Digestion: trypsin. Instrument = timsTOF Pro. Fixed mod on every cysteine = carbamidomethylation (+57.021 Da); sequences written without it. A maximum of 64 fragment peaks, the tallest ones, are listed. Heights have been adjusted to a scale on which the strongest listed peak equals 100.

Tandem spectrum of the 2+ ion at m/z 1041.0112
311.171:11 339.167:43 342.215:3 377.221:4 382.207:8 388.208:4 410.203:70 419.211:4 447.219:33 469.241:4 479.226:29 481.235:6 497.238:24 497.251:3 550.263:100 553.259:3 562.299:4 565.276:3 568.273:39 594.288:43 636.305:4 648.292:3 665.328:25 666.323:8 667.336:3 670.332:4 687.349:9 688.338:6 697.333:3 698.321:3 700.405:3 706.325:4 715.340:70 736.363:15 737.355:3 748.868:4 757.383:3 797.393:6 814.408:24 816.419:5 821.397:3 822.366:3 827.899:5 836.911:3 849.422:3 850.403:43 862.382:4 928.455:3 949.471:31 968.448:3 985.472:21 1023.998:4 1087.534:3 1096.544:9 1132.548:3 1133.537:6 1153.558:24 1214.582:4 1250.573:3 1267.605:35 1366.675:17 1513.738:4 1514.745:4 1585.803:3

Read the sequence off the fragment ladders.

The precursor at m/z 1041.0112, charge 2+, has a neutral mass of 2080.008 Da.

In the y series, reading runs from the C-terminus and begins at water plus a proton (19.018):
y? 447.219: +428.201 = residues not identified by this step
y? 594.288: +147.069 = F
y? 665.328: +71.040 = A
y? 736.363: +71.035 = A
y? 850.403: +114.040 = N
y? 949.471: +99.068 = V
y? 1096.544: +147.073 = F
y? 1153.558: +57.014 = G
y? 1267.605: +114.047 = N
y? 1366.675: +99.070 = V
y? 1513.738: +147.063 = F
The gap from the last y ion to the whole peptide (MH+) is 567.28, which corresponds to residues not identified by this step

b ladder (N-terminus first), start = proton (1.007):
b? 339.167: +338.160 = residues not identified by this step
b? 410.203: +71.036 = A
b? 497.238: +87.035 = S
b? 568.273: +71.035 = A
b? 715.340: +147.067 = F
b? 814.408: +99.068 = V
b? 928.455: +114.047 = N
b? 985.472: +57.017 = G
b? 1132.548: +147.076 = F

So far the sequence reads [gap 338.160]ASAFVNGFVNAAF[gap 428.201], with masses in place of the unread parts.

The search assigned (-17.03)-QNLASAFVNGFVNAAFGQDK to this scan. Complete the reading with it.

(-17.03)-QNL accounts for the 338.160 gap (calc. 338.159).
GQDK accounts for the 428.201 gap (calc. 428.202).
Peptide mass: 2080.001 Da (calculated).

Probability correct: 99%
What each peak is: 311.171 (a3) | 339.167 (b3) | 382.207 (a4) | 410.203 (b4) | 447.219 (y4) | 469.241 (a5) | 479.226 (b5-H2O) | 497.238 (b5) | 550.263 (b6-H2O) | 568.273 (b6) | 594.288 (y5) | 648.292 (y6-NH3) | 665.328 (y6) | 687.349 (a7) | 697.333 (b7-H2O) | 698.321 (b7-NH3) | 715.340 (b7) | 736.363 (y7) | 748.868 (y14-NH3^2) | 757.383 (y14^2) | 797.393 (b8-NH3) | 814.408 (b8) | 827.899 (y16-NH3^2) | 850.403 (y8) | 928.455 (b9) | 949.471 (y9) | 968.448 (b10-NH3) | 985.472 (b10) | 1096.544 (y10) | 1132.548 (b11) | 1153.558 (y11) | 1214.582 (b12-NH3) | 1250.573 (y12-NH3) | 1267.605 (y12) | 1366.675 (y13) | 1513.738 (y14) | 1514.745 (y14 isotope)